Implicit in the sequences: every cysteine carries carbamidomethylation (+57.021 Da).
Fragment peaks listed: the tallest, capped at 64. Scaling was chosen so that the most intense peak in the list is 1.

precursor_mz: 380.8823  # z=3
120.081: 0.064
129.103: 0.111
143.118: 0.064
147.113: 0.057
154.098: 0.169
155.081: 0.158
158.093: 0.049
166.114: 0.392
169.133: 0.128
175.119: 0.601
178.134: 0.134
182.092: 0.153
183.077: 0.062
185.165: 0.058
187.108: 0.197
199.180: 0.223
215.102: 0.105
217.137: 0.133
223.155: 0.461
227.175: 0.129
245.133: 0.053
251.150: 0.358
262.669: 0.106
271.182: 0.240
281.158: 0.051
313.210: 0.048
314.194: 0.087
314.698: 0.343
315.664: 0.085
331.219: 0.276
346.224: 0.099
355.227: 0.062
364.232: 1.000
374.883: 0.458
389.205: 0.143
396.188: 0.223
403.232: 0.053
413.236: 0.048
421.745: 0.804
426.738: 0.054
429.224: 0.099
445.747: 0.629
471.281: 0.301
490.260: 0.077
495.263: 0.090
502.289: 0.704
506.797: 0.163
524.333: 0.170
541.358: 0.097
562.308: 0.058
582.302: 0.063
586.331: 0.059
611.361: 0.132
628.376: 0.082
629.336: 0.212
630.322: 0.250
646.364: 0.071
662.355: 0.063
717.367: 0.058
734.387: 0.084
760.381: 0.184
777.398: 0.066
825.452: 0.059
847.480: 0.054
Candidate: HLLMSIDRR
Match confidence: confident, 99%
Chemical formula: C48H85N17O13S
Matched intensity: 51%
Backbone bonds with an ion: 7 of 8
Order taken from the database: I6-D7
Marked peaks:
120.081: 0.064 <n/a>
129.103: 0.111 <n/a>
143.118: 0.064 <n/a>
147.113: 0.057 <n/a>
154.098: 0.169 <n/a>
155.081: 0.158 <n/a>
158.093: 0.049 <y(1)-NH3>
166.114: 0.392 <y(2) 2+>
169.133: 0.128 <n/a>
175.119: 0.601 <y(1)>
178.134: 0.134 <n/a>
182.092: 0.153 <n/a>
183.077: 0.062 <n/a>
185.165: 0.058 <n/a>
187.108: 0.197 <n/a>
199.180: 0.223 <int. LL-CO>
215.102: 0.105 <n/a>
217.137: 0.133 <int. LM-CO>
223.155: 0.461 <a(2)>
227.175: 0.129 <int. LL>
245.133: 0.053 <int. LM>
251.150: 0.358 <b(2)>
262.669: 0.106 <n/a>
271.182: 0.240 <n/a>
281.158: 0.051 <n/a>
313.210: 0.048 <y(2)-H2O>
314.194: 0.087 <y(2)-NH3>
314.698: 0.343 <n/a>
315.664: 0.085 <n/a>
331.219: 0.276 <y(2)>
346.224: 0.099 <b(3)-H2O>
355.227: 0.062 <n/a>
364.232: 1.000 <b(3)>
374.883: 0.458 <n/a>
389.205: 0.143 <y(6) 2+>
396.188: 0.223 <n/a>
403.232: 0.053 <n/a>
413.236: 0.048 <n/a>
421.745: 0.804 <n/a>
426.738: 0.054 <n/a>
429.224: 0.099 <y(3)-NH3>
445.747: 0.629 <y(7) 2+>
471.281: 0.301 <n/a>
490.260: 0.077 <n/a>
495.263: 0.090 <n/a>
502.289: 0.704 <y(8) 2+>
506.797: 0.163 <n/a>
524.333: 0.170 <n/a>
541.358: 0.097 <n/a>
562.308: 0.058 <n/a>
582.302: 0.063 <b(5)>
586.331: 0.059 <n/a>
611.361: 0.132 <n/a>
628.376: 0.082 <n/a>
629.336: 0.212 <y(5)-NH3>
630.322: 0.250 <n/a>
646.364: 0.071 <y(5)>
662.355: 0.063 <n/a>
717.367: 0.058 <n/a>
734.387: 0.084 <n/a>
760.381: 0.184 <y(6)-NH3>
777.398: 0.066 <y(6)>
825.452: 0.059 <n/a>
847.480: 0.054 <n/a>

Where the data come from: Sample origin: Mus musculus. Recorded for this sample: material: kidney; time: adult; extract: 80S ribosome (monosome) proteins. Digestion was done with trypsin. Fragmentation: HCD; instrument: Orbitrap Fusion Lumos.